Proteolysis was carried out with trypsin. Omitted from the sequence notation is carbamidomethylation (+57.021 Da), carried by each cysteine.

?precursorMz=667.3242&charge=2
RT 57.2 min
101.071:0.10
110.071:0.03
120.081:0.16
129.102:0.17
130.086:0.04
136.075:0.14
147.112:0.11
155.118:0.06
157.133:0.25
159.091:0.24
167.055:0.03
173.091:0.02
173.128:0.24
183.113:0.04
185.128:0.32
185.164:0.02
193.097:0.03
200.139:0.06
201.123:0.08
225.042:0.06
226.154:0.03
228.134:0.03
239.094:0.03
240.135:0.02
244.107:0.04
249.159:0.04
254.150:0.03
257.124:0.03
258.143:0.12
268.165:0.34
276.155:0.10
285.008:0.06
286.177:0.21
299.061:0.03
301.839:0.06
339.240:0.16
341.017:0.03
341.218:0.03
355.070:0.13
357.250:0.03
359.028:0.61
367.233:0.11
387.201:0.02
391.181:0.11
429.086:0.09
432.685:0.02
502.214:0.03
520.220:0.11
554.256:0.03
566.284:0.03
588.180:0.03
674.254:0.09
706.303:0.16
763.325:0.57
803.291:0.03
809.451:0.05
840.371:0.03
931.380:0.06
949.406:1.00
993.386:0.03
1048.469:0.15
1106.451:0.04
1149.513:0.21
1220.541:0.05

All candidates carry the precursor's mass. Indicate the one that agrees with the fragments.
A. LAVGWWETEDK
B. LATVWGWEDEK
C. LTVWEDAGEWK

LATVWGWEDEK (B).

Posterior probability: 99%
Fragment matches: 147.112 is y1, 276.155 is y2, 391.181 is y3, 520.220 is y4, 706.303 is y5, 763.325 is y6, 949.406 is y7, 1048.469 is y8, 1149.513 is y9, 1220.541 is y10, 185.128 is b2, 286.177 is b3, 129.102 is y1-H2O, 130.086 is y1-NH3, 258.143 is y2-H2O, 502.214 is y4-H2O, 268.165 is b3-H2O, 367.233 is b4-H2O, 157.133 is a2, 173.091 is internal-AT, 173.128 is internal-TV-CO, 183.113 is internal-TV-H2O, 201.123 is internal-TV, 244.107 is internal-WG, 387.201 is internal-TVW, 159.091 is immonium W